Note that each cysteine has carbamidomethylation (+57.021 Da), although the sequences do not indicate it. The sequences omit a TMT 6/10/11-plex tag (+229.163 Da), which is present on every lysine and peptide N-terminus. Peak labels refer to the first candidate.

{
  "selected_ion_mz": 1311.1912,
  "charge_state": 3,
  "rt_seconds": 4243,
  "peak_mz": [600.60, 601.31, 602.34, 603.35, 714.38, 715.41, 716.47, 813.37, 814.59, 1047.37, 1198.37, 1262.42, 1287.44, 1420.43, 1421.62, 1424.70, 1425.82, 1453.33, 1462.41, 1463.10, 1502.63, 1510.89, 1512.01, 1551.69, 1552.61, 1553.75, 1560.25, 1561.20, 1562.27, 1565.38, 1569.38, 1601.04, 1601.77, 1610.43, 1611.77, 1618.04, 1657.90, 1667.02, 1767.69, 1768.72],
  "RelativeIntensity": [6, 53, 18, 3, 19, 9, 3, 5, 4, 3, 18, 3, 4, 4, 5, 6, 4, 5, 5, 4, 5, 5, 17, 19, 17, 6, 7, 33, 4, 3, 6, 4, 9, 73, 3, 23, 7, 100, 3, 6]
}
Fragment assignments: 601.31 = y3 +PQK; 714.38 = y4 +I; 1047.37 = b7; 1420.43 = b10 +DEE; 1767.69 = b13 +MSE; 602.34 = y3 M+1; 715.41 = y4 M+1
Candidates:
  EVEEDSEDEEMSEDEEDDS[+79.9663]S[+79.9663]GEEVVIPQK (weak)
  EVEEDSEDEEMS[+79.9663]EDEEDDSS[+79.9663]GEEVVIPQK (very weak)
  EVEEDSEDEEMS[+79.9663]EDEEDDS[+79.9663]SGEEVVIPQK (very weak)
These differ only in where the modification sits.
Protein's organism: Homo sapiens | Measured neutral mass: 3930.552 Da

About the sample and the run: The specimen is from Homo sapiens. Experimental condition: strain: HEK293T; material: cells; extract: phosphopeptide enrichment (Fe-NTA); fraction: 2. The digestion used trypsin. Acquired on Orbitrap Fusion Lumos with CID. Fragment m/z values are accurate only to about 0.5.